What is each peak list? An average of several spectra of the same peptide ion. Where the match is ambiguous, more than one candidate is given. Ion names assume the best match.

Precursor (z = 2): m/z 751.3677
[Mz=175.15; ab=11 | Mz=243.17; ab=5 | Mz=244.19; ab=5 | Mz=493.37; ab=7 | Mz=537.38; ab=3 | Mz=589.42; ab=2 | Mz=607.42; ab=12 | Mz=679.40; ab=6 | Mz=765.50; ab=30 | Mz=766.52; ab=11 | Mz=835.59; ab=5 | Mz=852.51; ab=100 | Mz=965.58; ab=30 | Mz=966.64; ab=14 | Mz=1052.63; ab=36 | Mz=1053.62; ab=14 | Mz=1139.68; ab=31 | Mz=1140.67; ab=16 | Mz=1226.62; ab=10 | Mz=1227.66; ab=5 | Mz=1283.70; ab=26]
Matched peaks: 175.15 y1 +R, 607.42 y5, 765.50 y7 +SA, 852.51 y8 +S, 965.58 y9 +I, 1052.63 y10 +S, 1139.68 y11 +S, 1226.62 y12 +S, 1283.70 y13 +G, 537.38 b6, 589.42 y5-18, 835.59 y8-17, 766.52 y7 13C, 966.64 y9 13C, 1053.62 y10 13C, 1140.67 y11 13C, 1227.66 y12 13C
Interpretation: FAGSSSISSADLFGR 0.99
PTMs: none
Chemical formula: C65H100N18O23
Monoisotopic mass: 1500.7209 Da
Order not fixed by the main ion series: F1-A2, S9-A10, D11-G14

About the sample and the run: Origin (species): Zea mays. Fragmentation technique: HCD. Fragments were measured at unit resolution, so match them within 0.5 m/z.